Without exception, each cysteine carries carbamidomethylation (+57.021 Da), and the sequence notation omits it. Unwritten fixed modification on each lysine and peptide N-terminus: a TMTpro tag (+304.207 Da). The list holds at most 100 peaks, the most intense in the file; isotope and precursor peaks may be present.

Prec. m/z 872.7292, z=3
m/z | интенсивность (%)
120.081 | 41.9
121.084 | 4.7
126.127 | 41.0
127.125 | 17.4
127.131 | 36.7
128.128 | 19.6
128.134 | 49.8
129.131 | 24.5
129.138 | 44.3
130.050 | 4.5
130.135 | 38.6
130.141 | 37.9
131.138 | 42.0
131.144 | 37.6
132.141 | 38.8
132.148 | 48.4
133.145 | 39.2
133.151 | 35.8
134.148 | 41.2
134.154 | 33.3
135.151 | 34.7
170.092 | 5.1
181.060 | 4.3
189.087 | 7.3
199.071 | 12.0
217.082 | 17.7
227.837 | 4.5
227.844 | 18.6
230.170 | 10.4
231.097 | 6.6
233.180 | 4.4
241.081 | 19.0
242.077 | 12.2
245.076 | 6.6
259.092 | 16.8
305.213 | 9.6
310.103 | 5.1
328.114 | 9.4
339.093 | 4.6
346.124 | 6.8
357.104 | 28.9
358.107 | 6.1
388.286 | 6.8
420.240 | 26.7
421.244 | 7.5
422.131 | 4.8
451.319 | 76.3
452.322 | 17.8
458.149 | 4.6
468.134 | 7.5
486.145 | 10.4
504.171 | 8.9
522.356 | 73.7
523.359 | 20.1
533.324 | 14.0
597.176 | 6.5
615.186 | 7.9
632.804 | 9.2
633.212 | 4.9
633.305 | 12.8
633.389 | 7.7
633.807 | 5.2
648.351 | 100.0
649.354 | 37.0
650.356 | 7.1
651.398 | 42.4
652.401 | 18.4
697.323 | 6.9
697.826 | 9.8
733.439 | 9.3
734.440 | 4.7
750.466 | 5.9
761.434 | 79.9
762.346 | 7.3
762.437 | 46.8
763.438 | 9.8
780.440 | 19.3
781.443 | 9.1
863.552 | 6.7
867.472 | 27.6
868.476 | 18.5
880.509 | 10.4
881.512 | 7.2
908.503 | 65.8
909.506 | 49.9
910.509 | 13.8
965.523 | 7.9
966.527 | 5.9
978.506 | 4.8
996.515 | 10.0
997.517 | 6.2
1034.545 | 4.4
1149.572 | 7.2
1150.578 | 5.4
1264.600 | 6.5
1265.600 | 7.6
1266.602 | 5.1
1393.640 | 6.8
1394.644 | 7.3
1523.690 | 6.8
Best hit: DIDLFGS(ph)DDEEESEEAK
Match probability: 99%
Mods: phosphorylation on S7
Elemental formula: C95[13C]14H169N20[15N]4O47P
Calculated mass: 2615.1661 Da
Precursor mass error: -0.1 ppm
Intensity explained: 88%
Bonds covered: 12 of 16
From protein: Elongation factor 1-beta (EEF1B2, P24534)
Protein positions: 100-116
Observed mass: 2615.166 Da
Specificity: one end was not made by the enzyme
Order taken from the database: S7-E11
Peak labels:
  120.081 immonium F
  121.084 immonium F iso1
  126.127 reporter ion
  127.125 reporter ion
  127.131 reporter ion
  128.128 reporter ion
  128.134 reporter ion
  129.131 reporter ion
  129.138 reporter ion
  130.135 reporter ion
  130.141 reporter ion
  131.138 reporter ion
  131.144 reporter ion
  132.141 reporter ion
  132.148 reporter ion
  133.145 reporter ion
  133.151 reporter ion
  134.148 reporter ion
  134.154 reporter ion
  135.151 reporter ion
  189.087 internal ES-28
  199.071 internal ES-18
  217.082 internal ES
  231.097 internal EE-28
  241.081 internal EE-18
  245.076 internal DE
  259.092 internal EE
  305.213 whole tag
  328.114 internal EES-18
  346.124 internal EES
  420.240 b1
  421.244 b1 iso1
  451.319 y1
  452.322 y1 iso1
  522.356 y2
  523.359 y2 iso1
  533.324 b2
  633.389 y3-18
  648.351 b3
  649.354 b3 iso1
  650.356 b3 iso2
  651.398 y3
  652.401 y3 iso1
  733.439 a4
  734.440 a4 iso1
  761.434 b4
  762.437 b4 iso1
  763.438 b4 iso2
  780.440 y4
  781.443 y4 iso1
  867.472 y5
  868.476 y5 iso1
  880.509 a5
  881.512 a5 iso1
  908.503 b5
  909.506 b5 iso1
  910.509 b5 iso2
  965.523 b6
  966.527 b6 iso1
  978.506 y6-18
  996.515 y6
  997.517 y6 iso1
  1034.545 b7-98
  1149.572 b8-98
  1150.578 b8-98 iso1
  1264.600 b9-98
  1265.600 b9-98 iso1
  1266.602 b9-98 iso2
  1393.640 b10-98
  1394.644 b10-98 iso1

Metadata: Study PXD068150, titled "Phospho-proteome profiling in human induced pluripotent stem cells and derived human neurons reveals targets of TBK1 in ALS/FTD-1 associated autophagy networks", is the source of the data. Material from Homo sapiens was analysed. Experimental condition: method: TMTpro 18-plex, Orbitrap HCD MS2. Cleaved with trypsin. The spectra were recorded with HCD fragmentation.